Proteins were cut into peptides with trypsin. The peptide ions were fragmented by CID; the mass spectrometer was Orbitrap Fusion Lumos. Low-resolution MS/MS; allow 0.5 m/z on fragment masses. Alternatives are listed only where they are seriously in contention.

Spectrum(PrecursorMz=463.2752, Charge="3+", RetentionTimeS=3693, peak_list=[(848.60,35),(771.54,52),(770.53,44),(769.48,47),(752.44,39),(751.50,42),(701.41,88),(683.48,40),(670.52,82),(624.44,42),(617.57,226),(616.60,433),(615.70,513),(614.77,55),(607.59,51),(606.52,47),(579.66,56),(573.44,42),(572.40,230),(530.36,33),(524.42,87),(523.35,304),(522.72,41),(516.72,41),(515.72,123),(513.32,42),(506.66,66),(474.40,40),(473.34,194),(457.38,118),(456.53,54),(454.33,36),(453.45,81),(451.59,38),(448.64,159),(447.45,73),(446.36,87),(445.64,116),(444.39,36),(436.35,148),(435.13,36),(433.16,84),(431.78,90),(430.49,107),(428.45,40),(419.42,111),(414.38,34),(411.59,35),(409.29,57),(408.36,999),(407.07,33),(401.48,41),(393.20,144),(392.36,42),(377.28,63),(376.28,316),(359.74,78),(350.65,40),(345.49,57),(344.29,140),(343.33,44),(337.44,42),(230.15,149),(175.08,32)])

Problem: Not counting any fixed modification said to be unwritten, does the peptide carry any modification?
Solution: The answer is yes: a TMT 6/10/11-plex tag on the N-terminus and a TMT 6/10/11-plex tag on K8.

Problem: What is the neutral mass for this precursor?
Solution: 1386.804 Da [(m/z − 1.00728) × 3].

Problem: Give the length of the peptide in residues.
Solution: Number of residues: 8.

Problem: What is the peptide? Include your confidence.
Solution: [TMT6plex]-RSGSTFFK[TMT6plex] (99%)

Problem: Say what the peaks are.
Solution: 359.74 (b5++), 376.28 (y1+), 433.16 (b6++), 457.38 (prec-H2O+++), 473.34 (b2+), 474.40 (b2+ 13C), 513.32 (b3-NH3+), 523.35 (y2+), 524.42 (y2+ 13C), 530.36 (b3+), 670.52 (y3+), 701.41 (b5-NH3+), 771.54 (y4+)